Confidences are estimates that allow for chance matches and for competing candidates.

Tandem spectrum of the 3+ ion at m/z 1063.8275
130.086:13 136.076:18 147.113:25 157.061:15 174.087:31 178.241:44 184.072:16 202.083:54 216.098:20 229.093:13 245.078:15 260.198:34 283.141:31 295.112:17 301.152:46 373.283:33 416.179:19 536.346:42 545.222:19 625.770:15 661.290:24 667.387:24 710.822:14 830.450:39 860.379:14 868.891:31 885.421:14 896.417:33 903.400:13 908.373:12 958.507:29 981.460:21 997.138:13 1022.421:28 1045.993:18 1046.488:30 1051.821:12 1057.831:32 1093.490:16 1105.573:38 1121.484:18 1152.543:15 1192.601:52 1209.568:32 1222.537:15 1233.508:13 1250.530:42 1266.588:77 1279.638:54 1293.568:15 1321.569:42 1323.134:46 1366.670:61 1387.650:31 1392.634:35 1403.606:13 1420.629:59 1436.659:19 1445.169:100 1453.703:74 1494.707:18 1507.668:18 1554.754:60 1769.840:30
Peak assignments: 130.086 y1-NH3, 136.076 immonium Y, 147.113 y1, 174.087 a2, 184.072 b2-H2O, 202.083 b2, 216.098 int. SQ, 229.093 int. NN, 245.078 int. DE, 260.198 y2, 283.141 b3-H2O, 295.112 int. YM, 301.152 b3, 373.283 y3, 416.179 b4, 536.346 y4, 545.222 b5, 667.387 y5, 830.450 y6, 885.421 y15²⁺, 958.507 y7, 1045.993 y18²⁺, 1046.488 y18²⁺+i, 1057.831 precursor-H2O³⁺, 1105.573 y8, 1152.543 y20²⁺, 1192.601 y9, 1209.568 y21²⁺, 1222.537 a11, 1233.508 b11-NH3, 1250.530 b11, 1266.588 y22²⁺, 1279.638 y10, 1293.568 a12, 1321.569 b12, 1323.134 y23²⁺, 1366.670 y11, 1387.650 y24²⁺, 1392.634 a13, 1403.606 b13-NH3, 1420.629 b13, 1436.659 y12-NH3, 1445.169 y25²⁺, 1453.703 y12, 1494.707 y26²⁺, 1507.668 b14, 1554.754 y13, 1769.840 y15
Leading candidate: NSVDELNNNVEAVSQTSSSSFQYMYLLK + a sodium ion in place of a proton (+21.982 Da) (site open) (confidence 0.90)
Source protein: Fibrinogen beta chain (FGB, P02675)
Position in protein: 125-152
Precursor neutral mass: 3188.461 Da

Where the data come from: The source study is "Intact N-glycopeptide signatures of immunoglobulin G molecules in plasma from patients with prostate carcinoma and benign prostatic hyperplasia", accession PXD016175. Taxon: Homo sapiens. Sample details: material: blood plasma, purified IgG; clinical group: prostate carcinoma; extract: HILIC N-glycopeptide enrichment. The sample was digested using trypsin. Mass spectrometer Orbitrap Fusion Lumos, fragmentation HCD.